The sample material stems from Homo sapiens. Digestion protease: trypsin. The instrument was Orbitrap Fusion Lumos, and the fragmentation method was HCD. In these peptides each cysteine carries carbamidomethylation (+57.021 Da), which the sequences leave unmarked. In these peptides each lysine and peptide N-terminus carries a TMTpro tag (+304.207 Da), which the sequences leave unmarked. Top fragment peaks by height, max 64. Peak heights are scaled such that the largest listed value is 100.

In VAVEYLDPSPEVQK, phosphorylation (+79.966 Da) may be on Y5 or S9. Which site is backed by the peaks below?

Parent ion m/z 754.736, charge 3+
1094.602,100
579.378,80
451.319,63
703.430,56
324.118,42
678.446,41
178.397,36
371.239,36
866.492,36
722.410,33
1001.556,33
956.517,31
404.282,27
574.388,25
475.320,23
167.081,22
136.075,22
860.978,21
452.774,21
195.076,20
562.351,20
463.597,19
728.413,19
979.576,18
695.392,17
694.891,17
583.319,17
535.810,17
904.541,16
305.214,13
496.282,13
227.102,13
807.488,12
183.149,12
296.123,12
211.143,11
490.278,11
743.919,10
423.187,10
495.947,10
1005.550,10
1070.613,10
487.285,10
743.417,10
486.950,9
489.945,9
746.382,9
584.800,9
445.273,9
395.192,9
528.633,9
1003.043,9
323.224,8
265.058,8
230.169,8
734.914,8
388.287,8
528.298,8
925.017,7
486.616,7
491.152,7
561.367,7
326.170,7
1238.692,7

The residue carrying it is S9: VAVEYLDPS(+79.97)PEVQK. What is seen for b5 at 866.492, b6 at 979.576 and b7 at 1094.602 fits S9 and does not fit Y5.

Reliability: very strong, 99%
What each peak is:
mz,ion
136.075,imm(Y)
227.102,internal PE
265.058,internal PS(+79.97)
305.214,intact tag
326.170,internal LDP
404.282,b1
451.319,y1
452.774,y5++
475.320,b2
487.285,y6-H3PO4++
491.152,internal PS(+79.97)PE
535.810,y7-H3PO4++
561.367,y2-H2O
562.351,y2-NH3
574.388,b3
579.378,y2
584.800,y7++
678.446,y3
703.430,b4
807.488,y4
866.492,b5
904.541,y5
979.576,b6
1070.613,y7-H3PO4
1094.602,b7